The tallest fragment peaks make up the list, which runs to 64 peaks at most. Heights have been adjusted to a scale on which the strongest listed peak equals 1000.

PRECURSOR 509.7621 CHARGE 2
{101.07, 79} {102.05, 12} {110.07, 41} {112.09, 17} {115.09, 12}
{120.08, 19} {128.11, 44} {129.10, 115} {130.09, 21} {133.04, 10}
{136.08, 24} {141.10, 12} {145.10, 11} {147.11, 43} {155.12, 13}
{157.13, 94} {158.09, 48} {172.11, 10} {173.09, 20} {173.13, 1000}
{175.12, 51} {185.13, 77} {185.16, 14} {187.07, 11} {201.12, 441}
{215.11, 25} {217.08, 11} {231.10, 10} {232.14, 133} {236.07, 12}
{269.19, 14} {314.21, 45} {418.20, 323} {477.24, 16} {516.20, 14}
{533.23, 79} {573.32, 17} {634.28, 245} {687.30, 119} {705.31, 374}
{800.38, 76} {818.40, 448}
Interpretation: TVIATDGQ(deam)GR (98%)
Modifications: deamidation on Q8; Molecular formula: C41H71N13O17; Calculated mass: 1017.5091 Da; Precursor error: +0.5 ppm; Backbone bonds with an ion: 7 of 9; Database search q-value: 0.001; Residues the ladder does not order: T1-V2, G7-Q8
Explained peaks: 112.09 [imm R-NH3], 145.10 [int. AT-CO], 157.13 [int. IA-CO], 158.09 [y1-NH3], 173.09 [int. AT], 173.13 [a2], 175.12 [y1], 185.13 [int. IA], 187.07 [int. GQ(deam)], 201.12 [b2], 215.11 [y2-NH3], 217.08 [int. TD], 232.14 [y2], 314.21 [b3], 418.20 [y4], 516.20 [y5-NH3], 533.23 [y5], 634.28 [y6], 687.30 [y7-H2O], 705.31 [y7], 800.38 [y8-H2O], 818.40 [y8]

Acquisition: The sample was digested using trypsin. Mass spectrometer used: Q Exactive. Charge deconvolution was applied to those fragments whose charge was readable.